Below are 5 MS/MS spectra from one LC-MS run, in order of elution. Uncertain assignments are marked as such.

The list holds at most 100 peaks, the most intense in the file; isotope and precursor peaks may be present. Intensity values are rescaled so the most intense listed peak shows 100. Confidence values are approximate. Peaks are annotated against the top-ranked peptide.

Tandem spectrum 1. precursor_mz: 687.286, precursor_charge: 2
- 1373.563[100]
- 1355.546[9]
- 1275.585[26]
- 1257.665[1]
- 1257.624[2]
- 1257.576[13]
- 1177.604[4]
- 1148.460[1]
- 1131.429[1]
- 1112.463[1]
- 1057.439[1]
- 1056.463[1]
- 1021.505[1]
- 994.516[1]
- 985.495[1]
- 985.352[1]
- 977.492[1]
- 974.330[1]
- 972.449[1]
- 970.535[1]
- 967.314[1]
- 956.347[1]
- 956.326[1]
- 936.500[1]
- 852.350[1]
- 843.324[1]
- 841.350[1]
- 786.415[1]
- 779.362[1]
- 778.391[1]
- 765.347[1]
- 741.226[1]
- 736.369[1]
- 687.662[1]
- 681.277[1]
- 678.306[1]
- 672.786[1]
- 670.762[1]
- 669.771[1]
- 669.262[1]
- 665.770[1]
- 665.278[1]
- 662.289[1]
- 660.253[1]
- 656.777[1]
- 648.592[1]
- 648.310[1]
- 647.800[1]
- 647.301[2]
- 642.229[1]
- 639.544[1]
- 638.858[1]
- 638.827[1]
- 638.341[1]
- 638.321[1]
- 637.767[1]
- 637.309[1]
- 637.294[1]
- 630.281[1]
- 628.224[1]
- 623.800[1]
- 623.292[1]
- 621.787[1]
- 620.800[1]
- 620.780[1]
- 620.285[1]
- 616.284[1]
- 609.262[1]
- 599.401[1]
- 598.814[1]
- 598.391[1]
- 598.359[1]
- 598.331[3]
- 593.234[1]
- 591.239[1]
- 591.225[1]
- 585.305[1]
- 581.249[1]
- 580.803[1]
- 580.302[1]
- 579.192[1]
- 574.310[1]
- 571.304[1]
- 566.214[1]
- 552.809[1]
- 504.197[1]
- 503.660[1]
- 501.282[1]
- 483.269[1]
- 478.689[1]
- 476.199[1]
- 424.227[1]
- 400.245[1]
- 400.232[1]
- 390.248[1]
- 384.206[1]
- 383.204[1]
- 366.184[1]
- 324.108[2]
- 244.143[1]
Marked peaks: 400.232 [y3] | 501.282 [y4] | 598.331 [y5] | 852.350 [y7] | 324.108 [b2] | 974.330 [b8] | 383.204 [y3-NH3] | 483.269 [y4-H2O] | 424.227 [b4-H3PO4] | 504.197 [b4-H2O] | 591.225 [b5-H2O] | 956.326 [b8-H2O] | 1373.563 [precursor]
Top candidate: RS(ph)PTSS(ph)PTPQR (0.35); RS(ph)PTS(ph)SPTPQR (0.10); RS(ph)PT(ph)SSPTPQR (0.10); none of these (0.45)
Precursor neutral mass: 1372.557 Da

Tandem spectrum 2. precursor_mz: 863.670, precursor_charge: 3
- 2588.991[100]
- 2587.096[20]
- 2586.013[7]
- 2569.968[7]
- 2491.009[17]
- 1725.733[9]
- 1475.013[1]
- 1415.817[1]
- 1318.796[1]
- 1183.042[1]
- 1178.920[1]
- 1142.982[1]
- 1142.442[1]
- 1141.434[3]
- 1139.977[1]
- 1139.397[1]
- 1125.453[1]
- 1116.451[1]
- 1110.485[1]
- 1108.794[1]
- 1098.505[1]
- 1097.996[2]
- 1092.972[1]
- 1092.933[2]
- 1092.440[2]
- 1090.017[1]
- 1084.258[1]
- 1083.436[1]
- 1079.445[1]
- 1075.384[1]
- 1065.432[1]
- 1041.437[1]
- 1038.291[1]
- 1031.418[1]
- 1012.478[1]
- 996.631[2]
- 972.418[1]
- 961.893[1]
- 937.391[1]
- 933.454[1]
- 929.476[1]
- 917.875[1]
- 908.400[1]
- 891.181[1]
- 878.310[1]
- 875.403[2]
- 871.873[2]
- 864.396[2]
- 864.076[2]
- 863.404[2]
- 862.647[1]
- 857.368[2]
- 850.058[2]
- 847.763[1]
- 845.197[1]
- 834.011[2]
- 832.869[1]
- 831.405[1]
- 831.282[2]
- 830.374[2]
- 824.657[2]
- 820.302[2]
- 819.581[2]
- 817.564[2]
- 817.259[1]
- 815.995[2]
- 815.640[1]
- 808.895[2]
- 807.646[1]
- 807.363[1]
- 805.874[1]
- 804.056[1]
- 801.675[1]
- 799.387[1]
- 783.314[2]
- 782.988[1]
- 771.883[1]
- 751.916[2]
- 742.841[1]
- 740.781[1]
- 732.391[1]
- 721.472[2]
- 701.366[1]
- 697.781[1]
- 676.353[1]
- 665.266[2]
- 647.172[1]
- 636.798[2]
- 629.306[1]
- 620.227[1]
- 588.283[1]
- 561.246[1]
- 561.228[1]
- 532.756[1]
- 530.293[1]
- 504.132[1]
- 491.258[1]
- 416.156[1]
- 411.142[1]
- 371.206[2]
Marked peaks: 371.206 [y3] | 742.841 [y11^2] | 807.363 [y12^2] | 871.873 [y13^2] | 1141.434 [y18^2] | 647.172 [b6] | 817.259 [b13^2] | 1725.733 [y13-NH3] | 1092.440 [y18-H3PO4^2] | 620.227 [b7-H3PO4] | 878.310 [b9-H3PO4] | 2588.991 [precursor] | 1092.933 [y18-H3PO4^2 M+1]
Top candidate: GSYGS(ph)DAEEEEY(ph)RQQLSEHSK (0.45); GSY(ph)GSDAEEEEY(ph)RQQLSEHSK (0.20); GSYGS(ph)DAEEEEYRQQLS(ph)EHSK (0.15); none of these (0.20)
Precursor neutral mass: 2587.988 Da

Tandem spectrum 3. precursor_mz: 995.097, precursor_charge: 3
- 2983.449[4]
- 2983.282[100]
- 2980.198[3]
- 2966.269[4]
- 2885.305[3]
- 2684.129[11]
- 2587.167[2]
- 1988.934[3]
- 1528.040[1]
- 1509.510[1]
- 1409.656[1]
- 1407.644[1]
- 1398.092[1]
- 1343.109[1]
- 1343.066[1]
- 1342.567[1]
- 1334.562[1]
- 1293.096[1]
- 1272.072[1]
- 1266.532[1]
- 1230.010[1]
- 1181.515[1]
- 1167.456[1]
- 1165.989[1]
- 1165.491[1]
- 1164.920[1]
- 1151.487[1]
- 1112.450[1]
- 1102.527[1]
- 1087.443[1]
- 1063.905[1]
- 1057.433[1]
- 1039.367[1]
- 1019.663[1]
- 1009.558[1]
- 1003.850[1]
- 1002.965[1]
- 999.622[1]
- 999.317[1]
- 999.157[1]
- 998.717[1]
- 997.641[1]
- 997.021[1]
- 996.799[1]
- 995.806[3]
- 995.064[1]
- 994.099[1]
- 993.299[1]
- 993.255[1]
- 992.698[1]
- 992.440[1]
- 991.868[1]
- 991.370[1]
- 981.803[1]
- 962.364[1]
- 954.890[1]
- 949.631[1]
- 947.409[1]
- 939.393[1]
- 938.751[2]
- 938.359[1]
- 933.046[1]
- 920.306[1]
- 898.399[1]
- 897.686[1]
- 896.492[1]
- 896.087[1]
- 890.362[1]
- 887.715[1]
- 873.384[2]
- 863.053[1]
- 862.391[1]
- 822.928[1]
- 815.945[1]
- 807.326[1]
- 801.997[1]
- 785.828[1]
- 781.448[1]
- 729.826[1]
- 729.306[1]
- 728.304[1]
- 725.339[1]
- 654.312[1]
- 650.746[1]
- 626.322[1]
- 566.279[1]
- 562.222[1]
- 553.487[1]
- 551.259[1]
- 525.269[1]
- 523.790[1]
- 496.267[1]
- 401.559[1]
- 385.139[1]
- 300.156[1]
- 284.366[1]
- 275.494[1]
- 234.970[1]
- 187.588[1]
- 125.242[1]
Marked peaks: 873.384 [y16^2] | 1165.491 [y22^2] | 1230.010 [y23^2] | 2684.129 [y26] | 1342.567 [y26^2] | 300.156 [b3] | 525.269 [b6] | 654.312 [b7] | 725.339 [b8] | 1398.092 [y27-H2O^2] | 2983.282 [precursor] | 1165.989 [y22^2 M+1] | 1343.066 [y26^2 M+1]
Top candidate: VAEPGAEATSS(ph)TGEESGSEHPPAVPMHNK (0.10); VAEPGAEATS(ph)STGEESGSEHPPAVPMHNK (0.10); VAEPGAEATSSTGEESGS(ph)EHPPAVPMHNK (0.10); VAEPGAEAT(ph)SSTGEESGSEHPPAVPMHNK (0.10); none of these (0.60)
Precursor neutral mass: 2982.269 Da

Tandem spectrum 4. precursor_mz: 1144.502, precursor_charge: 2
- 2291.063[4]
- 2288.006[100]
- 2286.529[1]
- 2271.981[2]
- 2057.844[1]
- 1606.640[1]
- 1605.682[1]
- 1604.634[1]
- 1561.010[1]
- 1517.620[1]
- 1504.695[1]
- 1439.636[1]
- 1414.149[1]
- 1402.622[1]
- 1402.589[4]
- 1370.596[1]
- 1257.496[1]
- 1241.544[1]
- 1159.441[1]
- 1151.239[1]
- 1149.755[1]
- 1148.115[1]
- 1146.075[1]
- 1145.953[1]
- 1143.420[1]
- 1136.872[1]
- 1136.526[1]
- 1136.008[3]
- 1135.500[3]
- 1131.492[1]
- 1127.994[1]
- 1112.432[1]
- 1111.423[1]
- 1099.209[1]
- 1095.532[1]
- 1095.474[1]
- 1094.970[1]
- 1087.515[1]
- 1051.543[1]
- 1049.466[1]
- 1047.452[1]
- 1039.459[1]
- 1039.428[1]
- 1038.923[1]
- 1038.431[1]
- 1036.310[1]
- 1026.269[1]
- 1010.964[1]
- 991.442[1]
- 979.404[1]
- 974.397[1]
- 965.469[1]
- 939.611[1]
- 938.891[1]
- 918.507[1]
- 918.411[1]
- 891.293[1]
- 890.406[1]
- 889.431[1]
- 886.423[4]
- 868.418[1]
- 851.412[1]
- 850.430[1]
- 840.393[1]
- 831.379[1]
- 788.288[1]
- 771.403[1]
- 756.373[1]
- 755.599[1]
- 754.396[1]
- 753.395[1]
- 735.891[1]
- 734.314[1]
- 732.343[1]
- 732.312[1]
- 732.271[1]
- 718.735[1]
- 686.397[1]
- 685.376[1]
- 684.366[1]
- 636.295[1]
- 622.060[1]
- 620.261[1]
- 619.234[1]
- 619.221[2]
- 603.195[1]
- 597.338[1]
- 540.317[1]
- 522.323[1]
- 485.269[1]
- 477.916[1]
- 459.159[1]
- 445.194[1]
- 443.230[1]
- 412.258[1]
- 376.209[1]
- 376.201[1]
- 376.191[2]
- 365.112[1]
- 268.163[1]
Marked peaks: 376.191 [y3] | 619.221 [y4] | 732.312 [y5] | 831.379 [y6] | 918.411 [y7] | 1047.452 [y8] | 1402.589 [y11] | 1517.620 [y12] | 1604.634 [y13] | 938.891 [y16^2] | 974.397 [y17^2] | 1038.431 [y18^2] | 1094.970 [y19^2] | 412.258 [b4] | 540.317 [b5] | 597.338 [b6] | 684.366 [b7] | 771.403 [b8] | 886.423 [b9] | 1241.544 [b12] | 1370.596 [b13] | 2057.844 [y18-H2O] | 753.395 [b8-H2O] | 868.418 [b9-H2O] | 965.469 [b10-H2O] | 1439.636 [b14-H2O] | 1095.532 [precursor-H3PO4^2] | 1135.500 [precursor-H2O^2] | 2288.006 [precursor] | 1095.474 [y19^2 M+1] | 1136.008 [precursor-H2O^2 M+1]
Top candidate: VLQAQGSSDPEEESVLY(ph)SNR (0.85); none of these (0.15)
Bond coverage: 15 of 19
Precursor neutral mass: 2286.989 Da
Residues whose order the peaks leave open: P10-E12, S18-R20

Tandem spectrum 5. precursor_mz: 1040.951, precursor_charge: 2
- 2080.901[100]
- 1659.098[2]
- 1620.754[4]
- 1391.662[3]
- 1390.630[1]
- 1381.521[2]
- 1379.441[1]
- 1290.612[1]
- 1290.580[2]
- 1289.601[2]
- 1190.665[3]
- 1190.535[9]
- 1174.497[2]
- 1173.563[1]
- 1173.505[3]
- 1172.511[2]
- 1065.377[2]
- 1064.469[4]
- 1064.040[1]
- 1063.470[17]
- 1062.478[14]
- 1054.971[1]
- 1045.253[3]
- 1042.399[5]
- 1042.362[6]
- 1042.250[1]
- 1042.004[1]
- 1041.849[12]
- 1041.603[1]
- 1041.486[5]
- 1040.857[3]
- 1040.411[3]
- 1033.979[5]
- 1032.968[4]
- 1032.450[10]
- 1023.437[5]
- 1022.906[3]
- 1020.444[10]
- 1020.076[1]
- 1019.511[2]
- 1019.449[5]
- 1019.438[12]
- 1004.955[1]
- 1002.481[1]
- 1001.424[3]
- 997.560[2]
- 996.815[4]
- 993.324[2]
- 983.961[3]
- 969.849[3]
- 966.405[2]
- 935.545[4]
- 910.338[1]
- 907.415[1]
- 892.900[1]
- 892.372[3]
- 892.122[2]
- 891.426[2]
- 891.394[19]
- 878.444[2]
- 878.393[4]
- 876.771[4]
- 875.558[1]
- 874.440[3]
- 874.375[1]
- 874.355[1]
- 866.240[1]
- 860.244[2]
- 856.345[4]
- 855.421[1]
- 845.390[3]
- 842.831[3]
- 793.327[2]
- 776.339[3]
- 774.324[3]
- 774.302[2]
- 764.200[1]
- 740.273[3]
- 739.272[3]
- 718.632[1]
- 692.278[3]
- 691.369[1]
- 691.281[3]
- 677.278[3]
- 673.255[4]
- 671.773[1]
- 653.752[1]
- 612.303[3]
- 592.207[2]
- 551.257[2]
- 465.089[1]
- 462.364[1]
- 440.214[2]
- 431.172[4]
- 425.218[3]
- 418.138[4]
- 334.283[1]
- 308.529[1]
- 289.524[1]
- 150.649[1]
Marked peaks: 425.218 [y3] | 878.393 [y6] | 1062.478 [y8] | 1190.535 [y9] | 1289.601 [y10] | 1390.630 [y11] | 592.207 [b5] | 691.281 [b6] | 891.394 [b8] | 1019.449 [b9] | 1172.511 [y9-H2O] | 1173.505 [y9-NH3] | 673.255 [b6-H2O] | 774.324 [b7-H2O] | 874.355 [b8-NH3] | 1032.450 [precursor-NH3^2] | 1290.612 [y10 M+1]
Top candidate: C(cam)TNSEVTVQPSPY(ph)LSYR (0.80); C(cam)TNSEVTVQPSPYLSY(ph)R (0.05); none of these (0.15)
Precursor neutral mass: 2079.887 Da

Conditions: Biological source: Homo sapiens. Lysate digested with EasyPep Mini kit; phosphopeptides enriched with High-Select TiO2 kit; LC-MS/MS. Conditions of this sample: strain: HEK293T; material: cell lysate; extract: TiO2 phosphopeptide enrichment. The peptides come from proteins digested with trypsin.